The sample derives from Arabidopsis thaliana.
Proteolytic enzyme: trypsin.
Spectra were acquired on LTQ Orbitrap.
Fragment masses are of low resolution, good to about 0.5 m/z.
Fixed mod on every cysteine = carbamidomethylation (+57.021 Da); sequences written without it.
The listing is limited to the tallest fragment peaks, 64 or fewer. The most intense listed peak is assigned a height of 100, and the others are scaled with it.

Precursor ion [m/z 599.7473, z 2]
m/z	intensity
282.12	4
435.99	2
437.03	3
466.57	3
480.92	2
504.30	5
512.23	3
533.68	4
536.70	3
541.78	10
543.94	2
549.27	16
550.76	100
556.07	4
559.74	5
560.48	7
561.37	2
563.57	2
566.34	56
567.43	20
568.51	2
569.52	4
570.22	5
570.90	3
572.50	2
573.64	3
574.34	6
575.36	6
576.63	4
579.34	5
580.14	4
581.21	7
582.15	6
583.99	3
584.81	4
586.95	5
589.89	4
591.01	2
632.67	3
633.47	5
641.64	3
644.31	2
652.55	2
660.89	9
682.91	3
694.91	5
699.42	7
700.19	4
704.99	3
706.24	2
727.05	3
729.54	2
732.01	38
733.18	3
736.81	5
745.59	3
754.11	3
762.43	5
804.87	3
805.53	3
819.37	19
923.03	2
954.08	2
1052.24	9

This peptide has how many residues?
The peptide is 10 residues long.

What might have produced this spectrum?
[+42.0106]-GS[+79.9663]LGEEDLEK [99%]

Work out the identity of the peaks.
282.12: b3-H3PO4+
437.03: b4+
504.30: y4+
549.27: b5-NH3+
550.76: precursor-H3PO4++
566.34: b5+
567.43: b5+ isotope
633.47: y5+
762.43: y6+
819.37: y7+
1052.24: b9+

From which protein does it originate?
T14N5.3 protein (T14N5.3, O80651), residues 2 to 11 (not unique: other genes encoding it, 3).

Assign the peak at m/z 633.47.
Peak m/z 633.47 -> y5+: the last 5 residues (EDLEK), charge 1+.